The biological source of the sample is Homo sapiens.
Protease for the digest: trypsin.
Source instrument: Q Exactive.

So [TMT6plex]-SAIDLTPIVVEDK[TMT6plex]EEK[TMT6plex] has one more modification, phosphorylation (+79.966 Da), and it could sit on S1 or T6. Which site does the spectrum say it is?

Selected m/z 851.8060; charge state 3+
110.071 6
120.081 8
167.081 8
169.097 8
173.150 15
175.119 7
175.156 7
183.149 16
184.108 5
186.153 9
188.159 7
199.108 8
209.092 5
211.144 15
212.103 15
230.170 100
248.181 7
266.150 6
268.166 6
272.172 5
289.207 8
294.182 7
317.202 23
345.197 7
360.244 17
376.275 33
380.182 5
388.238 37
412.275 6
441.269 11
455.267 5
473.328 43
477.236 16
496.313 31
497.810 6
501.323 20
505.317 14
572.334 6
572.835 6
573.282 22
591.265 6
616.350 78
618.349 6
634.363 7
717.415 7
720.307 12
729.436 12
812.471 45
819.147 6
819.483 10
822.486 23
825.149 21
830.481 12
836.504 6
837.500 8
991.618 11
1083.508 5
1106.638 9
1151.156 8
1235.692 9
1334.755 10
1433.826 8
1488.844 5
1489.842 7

T6, not S1, is consistent with b1 at 317.202, b2 at 388.238 and b3 at 501.323. The modified site is T6, giving [TMT6plex]-SAIDLT[Phospho]PIVVEDK[TMT6plex]EEK[TMT6plex].

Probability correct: 99%
Peak annotations: 376.28 y1 | 505.32 y2 | 634.36 y3 | 991.62 y4 | 496.31 y4^2 | 1106.64 y5 | 1235.69 y6 | 618.35 y6^2 | 1334.76 y7 | 1433.83 y8 | 717.42 y8^2 | 822.49 y10^2 | 317.20 b1 | 388.24 b2 | 501.32 b3 | 616.35 b4 | 729.44 b5 | 812.47 b6-98 | 289.21 a1 | 360.24 a2 | 473.33 a3 | 819.15 parent-98^3 | 183.15 int PI-28 | 211.14 int PI | 441.27 int IVVE | 230.17 whole tag | 819.48 parent-98^3 iso1